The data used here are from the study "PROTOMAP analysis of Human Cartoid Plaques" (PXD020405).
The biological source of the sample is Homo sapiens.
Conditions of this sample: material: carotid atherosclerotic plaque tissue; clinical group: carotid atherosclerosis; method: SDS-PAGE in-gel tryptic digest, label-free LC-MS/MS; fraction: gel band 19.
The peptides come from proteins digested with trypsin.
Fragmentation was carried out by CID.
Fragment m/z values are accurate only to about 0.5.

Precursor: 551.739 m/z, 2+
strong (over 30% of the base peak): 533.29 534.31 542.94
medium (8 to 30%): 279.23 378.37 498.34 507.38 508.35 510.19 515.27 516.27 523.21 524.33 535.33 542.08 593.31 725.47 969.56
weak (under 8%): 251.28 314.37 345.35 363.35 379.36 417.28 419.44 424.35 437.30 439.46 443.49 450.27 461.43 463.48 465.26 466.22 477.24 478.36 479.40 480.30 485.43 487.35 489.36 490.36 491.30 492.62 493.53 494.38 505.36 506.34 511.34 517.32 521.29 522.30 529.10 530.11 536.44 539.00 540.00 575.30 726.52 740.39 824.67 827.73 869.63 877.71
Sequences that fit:
1) DYVSQFEGSA: very strong, 99%
Mods: none; Elemental formula: C48H67N11O19; Intensity explained: 25%; Bonds covered: 6 of 9; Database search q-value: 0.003; Source protein: Apolipoprotein A-I (APOA1, P02647); Species: Homo sapiens; Peptide ends: one end was not made by the enzyme
What each peak is: 251.28 [a2], 279.23 [b2], 363.35 [y4], 378.37 [b3], 437.30 [a4], 465.26 [b4], 510.19 [y5], 511.34 [y5 13C], 542.94 [precursor-H2O²⁺], 575.30 [b5-H2O], 593.31 [b5], 725.47 [y7], 726.52 [y7 13C], 740.39 [b6], 869.63 [b7], 969.56 [y9-H2O]